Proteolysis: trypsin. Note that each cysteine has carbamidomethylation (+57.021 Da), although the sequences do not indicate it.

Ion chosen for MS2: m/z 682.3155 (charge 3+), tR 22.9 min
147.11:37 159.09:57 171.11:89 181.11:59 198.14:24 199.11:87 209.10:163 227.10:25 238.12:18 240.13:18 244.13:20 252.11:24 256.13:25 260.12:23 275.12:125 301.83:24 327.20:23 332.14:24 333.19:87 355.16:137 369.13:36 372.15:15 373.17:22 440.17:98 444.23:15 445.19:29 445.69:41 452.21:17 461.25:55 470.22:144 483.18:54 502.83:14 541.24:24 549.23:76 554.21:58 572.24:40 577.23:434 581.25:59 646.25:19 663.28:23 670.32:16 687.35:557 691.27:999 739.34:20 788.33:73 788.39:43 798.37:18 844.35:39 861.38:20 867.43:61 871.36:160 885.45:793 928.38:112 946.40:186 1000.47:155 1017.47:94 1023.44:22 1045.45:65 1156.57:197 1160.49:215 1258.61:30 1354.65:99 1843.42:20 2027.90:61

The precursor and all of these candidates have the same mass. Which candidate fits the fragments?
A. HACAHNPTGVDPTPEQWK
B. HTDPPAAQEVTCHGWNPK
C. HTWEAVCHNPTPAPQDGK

HACAHNPTGVDPTPEQWK, candidate A. Looking at matched b and y ions, we get 17 for A, 0 for B and 0 for C.

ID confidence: very high
Fragment matches: {"Imm-W": 159.09, "internal-PT-CO": 171.11, "a2": 181.11, "internal-PT": 199.11, "b2": 209.10, "internal-PE": 227.10, "internal-PTG-H2O": 238.12, "internal-HN": 252.11, "internal-PTG": 256.13, "y2": 333.19, "internal-PEQ": 355.16, "b3": 369.13, "internal-TGVD": 373.17, "b4": 440.17, "y3-NH3": 444.23, "b8++": 445.19, "y3": 461.25, "internal-PTGVD": 470.22, "internal-CAHN": 483.18, "a5": 549.23, "b5": 577.23, "a6": 663.28, "y5-NH3": 670.32, "y5": 687.35, "b6": 691.27, "internal-PTPEQW": 739.34, "b7": 788.33, "y6": 788.39, "y7-H2O": 867.43, "b8-H2O": 871.36, "y7": 885.45, "b9-H2O": 928.38, "b9": 946.40, "y8": 1000.47, "y10": 1156.57, "b11": 1160.49, "y12": 1354.65}